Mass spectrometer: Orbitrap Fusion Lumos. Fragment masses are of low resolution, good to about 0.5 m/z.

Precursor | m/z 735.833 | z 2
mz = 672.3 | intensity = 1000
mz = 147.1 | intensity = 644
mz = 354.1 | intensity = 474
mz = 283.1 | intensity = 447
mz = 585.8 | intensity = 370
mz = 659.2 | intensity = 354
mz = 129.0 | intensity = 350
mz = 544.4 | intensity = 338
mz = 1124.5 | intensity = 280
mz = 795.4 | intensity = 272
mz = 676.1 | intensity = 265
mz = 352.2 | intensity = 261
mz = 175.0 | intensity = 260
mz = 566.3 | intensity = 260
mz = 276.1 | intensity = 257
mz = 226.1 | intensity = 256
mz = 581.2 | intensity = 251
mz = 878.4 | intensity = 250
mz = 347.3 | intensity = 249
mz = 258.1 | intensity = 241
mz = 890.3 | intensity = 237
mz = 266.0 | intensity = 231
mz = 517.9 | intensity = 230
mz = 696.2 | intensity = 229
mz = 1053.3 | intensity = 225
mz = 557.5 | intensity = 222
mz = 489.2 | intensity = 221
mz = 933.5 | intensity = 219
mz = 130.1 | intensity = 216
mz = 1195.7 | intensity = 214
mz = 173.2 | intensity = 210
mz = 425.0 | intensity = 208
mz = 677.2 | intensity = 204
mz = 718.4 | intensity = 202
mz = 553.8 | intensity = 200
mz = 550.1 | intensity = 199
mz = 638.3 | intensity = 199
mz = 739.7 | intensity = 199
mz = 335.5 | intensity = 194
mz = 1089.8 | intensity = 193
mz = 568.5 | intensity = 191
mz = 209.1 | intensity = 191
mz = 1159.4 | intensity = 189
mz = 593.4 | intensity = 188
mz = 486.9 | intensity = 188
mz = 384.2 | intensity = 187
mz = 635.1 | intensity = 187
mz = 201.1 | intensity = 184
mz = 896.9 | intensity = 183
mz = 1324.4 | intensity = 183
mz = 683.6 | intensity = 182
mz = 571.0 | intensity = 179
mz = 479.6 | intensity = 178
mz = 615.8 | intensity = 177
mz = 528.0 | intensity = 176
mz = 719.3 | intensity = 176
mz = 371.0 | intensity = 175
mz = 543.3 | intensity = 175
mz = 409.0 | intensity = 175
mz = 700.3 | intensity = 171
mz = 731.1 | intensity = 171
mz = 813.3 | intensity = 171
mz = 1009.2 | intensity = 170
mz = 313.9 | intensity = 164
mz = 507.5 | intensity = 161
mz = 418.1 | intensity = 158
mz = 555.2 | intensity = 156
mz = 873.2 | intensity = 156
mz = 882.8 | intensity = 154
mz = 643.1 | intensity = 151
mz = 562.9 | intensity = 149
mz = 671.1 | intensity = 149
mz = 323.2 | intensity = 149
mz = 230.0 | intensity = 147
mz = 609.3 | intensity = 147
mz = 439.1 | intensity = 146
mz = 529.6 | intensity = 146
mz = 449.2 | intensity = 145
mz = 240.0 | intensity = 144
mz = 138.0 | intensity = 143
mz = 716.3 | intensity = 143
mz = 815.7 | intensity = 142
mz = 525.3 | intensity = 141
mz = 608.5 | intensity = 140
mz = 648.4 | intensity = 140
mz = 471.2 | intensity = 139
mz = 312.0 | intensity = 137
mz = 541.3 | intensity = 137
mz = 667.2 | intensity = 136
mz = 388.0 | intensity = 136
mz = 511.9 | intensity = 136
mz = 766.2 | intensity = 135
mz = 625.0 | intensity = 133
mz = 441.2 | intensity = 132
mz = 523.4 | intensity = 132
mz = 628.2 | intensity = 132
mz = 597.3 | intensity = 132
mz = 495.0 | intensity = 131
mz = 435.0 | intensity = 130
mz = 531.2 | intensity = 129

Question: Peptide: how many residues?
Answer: Residues: 14.

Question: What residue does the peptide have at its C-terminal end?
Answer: Lysine, i.e. K.

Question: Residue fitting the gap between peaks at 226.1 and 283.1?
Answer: The residue matching the gap of 57.0 is glycine (G), residue mass 57.0.

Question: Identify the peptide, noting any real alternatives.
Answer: [-17.0265]-QNGAANHVDYAAEK (confidence 99%)

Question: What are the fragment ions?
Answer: y_1 (147.1), y_2 (276.1), y_4 (418.1), y_5 (581.2), y_6 (696.2), y_7 (795.4), b_2 (226.1), b_3 (283.1), b_4 (354.1), b_9 (890.3), b_10 (1053.3), b_11 (1124.5), y_1-H2O (129.0), y_11-H2O²⁺ (585.8), b_2-NH3 (209.1), b_3-NH3 (266.0), b_7-NH3 (659.2)

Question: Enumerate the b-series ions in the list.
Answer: b2, b3, b4, b9, b10 and b11.

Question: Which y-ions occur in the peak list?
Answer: y1, y2, y4, y5, y6 and y7.

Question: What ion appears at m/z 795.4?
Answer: It is y_7 at m/z 795.4: the last 7 residues (VDYAAEK), charge 1+.